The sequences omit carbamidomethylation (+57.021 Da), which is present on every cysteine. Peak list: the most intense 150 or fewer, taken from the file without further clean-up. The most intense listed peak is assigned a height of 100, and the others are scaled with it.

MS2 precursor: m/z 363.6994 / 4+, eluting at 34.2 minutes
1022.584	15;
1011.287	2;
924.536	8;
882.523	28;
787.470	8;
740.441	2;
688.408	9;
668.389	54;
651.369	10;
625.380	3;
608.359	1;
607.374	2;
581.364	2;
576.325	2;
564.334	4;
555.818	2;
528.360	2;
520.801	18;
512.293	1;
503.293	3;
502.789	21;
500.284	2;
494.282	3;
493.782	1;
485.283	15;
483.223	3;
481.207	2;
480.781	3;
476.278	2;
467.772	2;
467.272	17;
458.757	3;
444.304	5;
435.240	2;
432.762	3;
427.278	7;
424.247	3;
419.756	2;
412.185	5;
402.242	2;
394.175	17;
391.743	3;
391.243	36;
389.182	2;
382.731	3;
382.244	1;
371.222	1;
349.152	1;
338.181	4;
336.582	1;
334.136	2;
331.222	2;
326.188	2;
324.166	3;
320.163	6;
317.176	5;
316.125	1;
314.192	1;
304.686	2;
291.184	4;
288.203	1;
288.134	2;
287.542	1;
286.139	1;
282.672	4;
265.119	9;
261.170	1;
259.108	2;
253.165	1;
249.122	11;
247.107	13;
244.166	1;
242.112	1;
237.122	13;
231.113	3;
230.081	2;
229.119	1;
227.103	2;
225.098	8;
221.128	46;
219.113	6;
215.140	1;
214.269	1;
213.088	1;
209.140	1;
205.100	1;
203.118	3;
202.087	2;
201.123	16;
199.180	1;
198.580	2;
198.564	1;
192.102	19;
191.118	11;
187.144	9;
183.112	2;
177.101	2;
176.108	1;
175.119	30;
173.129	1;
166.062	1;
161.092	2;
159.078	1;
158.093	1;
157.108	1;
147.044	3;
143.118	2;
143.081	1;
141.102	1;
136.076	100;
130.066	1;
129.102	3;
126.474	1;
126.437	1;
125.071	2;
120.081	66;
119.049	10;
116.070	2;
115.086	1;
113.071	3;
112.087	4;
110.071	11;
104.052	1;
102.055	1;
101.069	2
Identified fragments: 136.076 imm Y; 120.081 imm F; 668.389 y5; 221.128 internal-TF-28; 391.243 y6^2+; 175.119 y1; 882.523 y7; 520.801 y9^2+; 394.175 b3-18; 201.123 internal-LS; 485.283 y8^2+; 1022.584 y9-18; 247.107 b2-18; 237.122 a2; 110.071 imm H; 249.122 internal-TF; 191.118 internal-FA-28; 651.369 y5-17; 265.119 b2; 187.144 internal-TL-28; 225.098 internal-SH; 427.278 y3-17; 320.163 internal-TFA; 219.113 internal-FA; 412.185 b3; 444.304 y3; 338.181 internal-LSH; 282.672 y4-17^2+; 291.184 y4^2+; 112.087 imm R-17; 564.334 y4-17; 483.223 b4; 382.731 y6-17^2+; 391.743 y6^2+ M+1; 432.762 y7-18^2+; 494.282 internal-SHLR; 231.113 internal-TF-18; 326.188 y5-17^2+; 476.278 y8-18^2+; 331.222 y2; 581.364 y4; 183.112 internal-LS-18; 215.140 internal-TL; 512.293 y9-17^2+; 157.108 y1-18; 314.192 y2-17; 159.078 internal-AS; 158.093 y1-17; 173.129 internal-LS-28
Possible identities:
- YTFASTLSHLRR (99%)
Backbone bonds with an ion: 10 of 11
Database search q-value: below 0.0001
Measured neutral mass: 1450.768 Da
Order taken from the database: Y1-T2

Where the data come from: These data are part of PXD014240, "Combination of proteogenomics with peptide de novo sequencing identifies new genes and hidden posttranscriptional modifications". The biological material was derived from Sordaria macrospora. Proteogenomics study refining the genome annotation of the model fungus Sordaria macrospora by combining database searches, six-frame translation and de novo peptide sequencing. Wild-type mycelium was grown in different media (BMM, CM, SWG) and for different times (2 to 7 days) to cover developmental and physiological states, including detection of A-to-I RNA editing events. Sample conditions: strain: R19027 (wild type); genotype: wild type; genome: PRJNA391581; material: mycelium; time: 7 days; medium: BMM liquid medium; method: trypsin digestion, pH 8. Digestion of the proteins employed trypsin.